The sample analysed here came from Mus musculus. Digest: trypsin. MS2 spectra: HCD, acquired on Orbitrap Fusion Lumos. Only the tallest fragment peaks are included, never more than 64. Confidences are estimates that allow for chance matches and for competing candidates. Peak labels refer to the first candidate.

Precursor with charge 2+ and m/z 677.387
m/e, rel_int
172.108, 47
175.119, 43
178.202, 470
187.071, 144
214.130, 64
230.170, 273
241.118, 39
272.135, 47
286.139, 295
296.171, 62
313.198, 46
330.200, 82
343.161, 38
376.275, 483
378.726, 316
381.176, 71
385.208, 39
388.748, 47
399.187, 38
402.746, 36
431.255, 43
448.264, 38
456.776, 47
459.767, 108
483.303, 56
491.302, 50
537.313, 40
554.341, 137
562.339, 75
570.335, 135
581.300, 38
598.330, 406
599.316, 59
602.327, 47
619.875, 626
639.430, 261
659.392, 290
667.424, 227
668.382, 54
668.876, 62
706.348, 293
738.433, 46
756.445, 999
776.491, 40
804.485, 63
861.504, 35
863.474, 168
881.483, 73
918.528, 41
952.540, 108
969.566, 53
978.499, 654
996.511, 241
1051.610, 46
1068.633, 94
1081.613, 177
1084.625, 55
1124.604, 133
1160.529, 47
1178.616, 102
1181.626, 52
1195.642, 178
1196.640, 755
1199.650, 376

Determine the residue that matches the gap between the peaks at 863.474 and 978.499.
Between the peaks lies a gap of 115.025, matching aspartate (D), for which the residue mass is 115.027.

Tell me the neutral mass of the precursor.
1352.759 Da, i.e. (m/z − 1.00728) × 2.

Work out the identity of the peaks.
  376.275 y1 +K(tmt)
  491.302 y2 +D
  562.339 y3 +A
  659.392 y4 +P
  756.445 y5 +P
  378.726 y5++
  456.776 y6++ +R
  969.566 y7 +G
  1068.633 y8 +V
  619.875 y10++ +AV
  187.071 b2 +DA
  286.139 b3 +V
  385.208 b4 +V
  598.330 b6 +GR
  863.474 b9 +PPA
  978.499 b10 +D
  738.433 y5-H2O
  448.264 y6-NH3++
  952.540 y7-NH3
  1051.610 y8-NH3
  581.300 b6-NH3
  570.335 a6
  668.382 parent-H2O++
  668.876 parent-NH3++
  214.130 internal-GR
  313.198 internal-VGR
  381.176 internal-PPAD
  230.170 tag ion

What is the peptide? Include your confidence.
DAVVGRPPADK(tmt) (99%)

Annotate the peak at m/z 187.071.
Peak at m/z 187.071, assigned b2: the first 2 residues (DA), charge 1+.

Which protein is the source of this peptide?
Atlastin-3 (Atl3, Q91YH5), residues 528 to 538.